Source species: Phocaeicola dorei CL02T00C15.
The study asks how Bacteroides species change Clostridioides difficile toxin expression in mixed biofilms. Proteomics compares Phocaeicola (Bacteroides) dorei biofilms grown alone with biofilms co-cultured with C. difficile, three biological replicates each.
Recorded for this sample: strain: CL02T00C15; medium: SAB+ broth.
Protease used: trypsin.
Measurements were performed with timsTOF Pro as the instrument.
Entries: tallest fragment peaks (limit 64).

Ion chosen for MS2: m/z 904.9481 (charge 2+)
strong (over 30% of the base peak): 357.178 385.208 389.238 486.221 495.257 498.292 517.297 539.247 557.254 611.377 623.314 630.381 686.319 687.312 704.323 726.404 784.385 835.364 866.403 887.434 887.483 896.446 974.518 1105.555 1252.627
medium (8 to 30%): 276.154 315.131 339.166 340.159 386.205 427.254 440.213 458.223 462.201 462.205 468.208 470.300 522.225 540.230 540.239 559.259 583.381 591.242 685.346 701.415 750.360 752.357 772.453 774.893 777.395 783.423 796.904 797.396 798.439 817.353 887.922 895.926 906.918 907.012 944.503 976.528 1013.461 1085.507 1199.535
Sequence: ELNEAFMSDAALQIEK
Match probability: 0.99
Other contenders: -
Modifications: none | Theoretical neutral mass: 1807.8662 Da | Precursor error: +8.5 ppm | Bond coverage: 12 of 15 | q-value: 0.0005 | Source protein: Histone H1 (CE91St7_31590, A0A076J7J6) | Position in protein: 10-25 | Taxon: Phocaeicola dorei | Observed mass: 1807.882 Da | Order not shown by the fragments: E1-N3, E15-K16
Fragment matches: y2 276.154; internal NEA 315.131; b3-H2O 339.166; b3 357.178; y3 389.238; a4 458.223; internal NEAF 462.201; b4-H2O 468.208; b4 486.221; y4 517.297; b5-H2O 539.247; b5-NH3 540.230; b5 557.254; y5 630.381; b6-H2O 686.319; y6 701.415; b6 704.323; y7 772.453; b7-H2O 817.353; b7 835.364; y8 887.483; prec-H2O^2 895.926; y9 974.518; y10 1105.555; y11 1252.627
Further peaks fit a co-eluting peptide: LAAEIIDAFNEQGGAYK (2+), giving b4 385.208; y5 495.257; b5 498.292; b6 611.377; y6 623.314; b7 726.404; y7 752.357; y8 866.403; b9 944.503; y9 1013.461; y11 1199.535